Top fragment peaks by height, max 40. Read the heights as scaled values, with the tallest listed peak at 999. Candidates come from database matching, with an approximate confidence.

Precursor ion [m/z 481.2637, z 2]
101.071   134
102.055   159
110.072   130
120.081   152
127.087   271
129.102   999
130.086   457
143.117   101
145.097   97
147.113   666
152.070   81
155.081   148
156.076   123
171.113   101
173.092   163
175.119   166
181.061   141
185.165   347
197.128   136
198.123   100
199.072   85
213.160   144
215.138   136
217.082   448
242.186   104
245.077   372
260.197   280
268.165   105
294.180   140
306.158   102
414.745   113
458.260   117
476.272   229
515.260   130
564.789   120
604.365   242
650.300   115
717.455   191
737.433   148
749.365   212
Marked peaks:
147.113	y1
260.197	y2
476.272	y4
604.365	y5
717.455	y6
245.077	b2
129.102	y1-H2O
130.086	y1-NH3
242.186	y2-H2O
458.260	y4-H2O
414.745	y7-H2O²⁺
217.082	a2
102.055	imm E
Possible sequences:
#1 DELKSELK (near certain)
Chemical formula: C41H72N10O16
Calculated mass: 960.5128 Da
Error: +0.1 ppm
Bond coverage: 5 of 7
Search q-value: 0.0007
From protein: Uncharacterized protein (D9Q98_008180, A0A9D4YSZ8)
Observed mass: 960.513 Da

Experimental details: Source organism: Chlorella vulgaris. Proteins were subjected to digestion with trypsin. Instrument and fragmentation method: Q Exactive, HCD.